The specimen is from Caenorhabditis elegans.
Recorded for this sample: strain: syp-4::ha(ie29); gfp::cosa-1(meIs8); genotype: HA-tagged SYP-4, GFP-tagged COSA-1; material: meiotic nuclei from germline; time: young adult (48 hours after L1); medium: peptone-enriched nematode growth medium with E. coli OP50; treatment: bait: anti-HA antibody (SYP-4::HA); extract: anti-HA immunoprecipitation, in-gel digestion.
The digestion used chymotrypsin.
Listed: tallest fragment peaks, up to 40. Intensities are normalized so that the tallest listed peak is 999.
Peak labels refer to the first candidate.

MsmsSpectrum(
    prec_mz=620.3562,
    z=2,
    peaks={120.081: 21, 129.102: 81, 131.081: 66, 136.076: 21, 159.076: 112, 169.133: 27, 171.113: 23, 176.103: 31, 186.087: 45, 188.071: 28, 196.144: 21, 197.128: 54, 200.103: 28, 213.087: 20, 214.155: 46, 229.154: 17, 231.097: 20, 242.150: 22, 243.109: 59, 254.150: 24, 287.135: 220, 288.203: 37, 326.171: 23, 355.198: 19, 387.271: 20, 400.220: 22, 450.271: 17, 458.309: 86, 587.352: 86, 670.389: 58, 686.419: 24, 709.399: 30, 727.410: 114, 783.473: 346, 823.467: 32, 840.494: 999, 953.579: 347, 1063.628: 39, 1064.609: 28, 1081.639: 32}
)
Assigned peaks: 131.08 -> a2, 159.08 -> b2, 169.13 -> internal PV-CO, 171.11 -> internal IG, 197.13 -> internal PV, 200.10 -> internal AQ, 214.16 -> internal QI-CO, 242.15 -> internal QI, 254.15 -> internal GPV, 287.14 -> b3, 288.20 -> y2, 326.17 -> internal PVE, 387.27 -> y3, 400.22 -> b4, 458.31 -> y4, 587.35 -> y5, 686.42 -> y6, 783.47 -> y7, 823.47 -> y8-NH3, 840.49 -> y8, 953.58 -> y9, 1063.63 -> y10-H2O, 1064.61 -> y10-NH3, 1081.64 -> y10
Top candidate: SAQIGPVEAVRI
Confidence in the match: 0.99
Not ruled out: none in contention
Molecular formula: C54H94N16O17 | Monoisotopic mass: 1238.6983 Da | Explained intensity: 82% | Cleavages seen: 9 of 11 | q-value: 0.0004 | Source protein: RRM domain-containing protein (rbm-34, Q95QL3) | Protein positions: 267-278 | Species: Caenorhabditis elegans | Measured neutral mass: 1238.698 Da | Cleavage: one end was not made by the enzyme | Order not shown by the fragments: S1-A2, R11-I12